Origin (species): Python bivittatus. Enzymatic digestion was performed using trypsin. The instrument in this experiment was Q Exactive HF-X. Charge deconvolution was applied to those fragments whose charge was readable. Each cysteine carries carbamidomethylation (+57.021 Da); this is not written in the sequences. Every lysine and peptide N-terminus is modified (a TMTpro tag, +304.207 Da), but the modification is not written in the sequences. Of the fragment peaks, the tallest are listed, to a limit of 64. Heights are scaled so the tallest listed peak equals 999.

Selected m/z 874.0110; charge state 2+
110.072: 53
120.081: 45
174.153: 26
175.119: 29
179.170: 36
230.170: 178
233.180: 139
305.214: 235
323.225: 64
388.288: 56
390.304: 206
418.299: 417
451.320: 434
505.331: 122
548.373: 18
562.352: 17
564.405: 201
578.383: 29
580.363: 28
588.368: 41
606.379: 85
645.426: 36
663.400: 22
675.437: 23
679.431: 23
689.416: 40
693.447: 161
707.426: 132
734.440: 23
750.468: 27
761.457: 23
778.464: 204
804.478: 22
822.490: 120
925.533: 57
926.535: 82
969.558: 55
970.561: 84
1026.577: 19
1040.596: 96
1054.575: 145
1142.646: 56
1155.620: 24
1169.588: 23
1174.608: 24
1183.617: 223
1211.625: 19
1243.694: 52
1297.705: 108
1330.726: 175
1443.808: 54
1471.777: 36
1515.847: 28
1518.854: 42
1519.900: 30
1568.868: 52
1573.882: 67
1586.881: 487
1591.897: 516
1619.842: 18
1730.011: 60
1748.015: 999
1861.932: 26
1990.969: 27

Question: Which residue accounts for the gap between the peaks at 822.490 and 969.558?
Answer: Here the gap is 147.068, a match for phenylalanine (F) with its residue mass of 147.068.

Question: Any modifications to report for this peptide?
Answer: None.

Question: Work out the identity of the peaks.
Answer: 451.320 is y1, 564.405 is y2, 693.447 is y3, 822.490 is y4, 969.558 is y5, 1040.596 is y6, 418.299 is b1, 505.331 is b2, 606.379 is b3, 707.426 is b4, 778.464 is b5, 925.533 is b6, 1054.575 is b7, 1183.617 is b8, 675.437 is y3-H2O, 804.478 is y4-H2O, 588.368 is b3-H2O, 689.416 is b4-H2O, 390.304 is a1, 578.383 is a3, 679.431 is a4, 750.468 is a5, 1026.577 is a7, 1155.620 is a8, 120.081 is F immonium, 305.214 is cleaved tag

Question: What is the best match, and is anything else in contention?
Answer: ISTTAFEELK
Probability correct: 99%
Other possibilities: none

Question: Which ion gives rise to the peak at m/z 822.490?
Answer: At m/z 822.490 the ion is y4, which denotes the last 4 residues (EELK), charge 1+.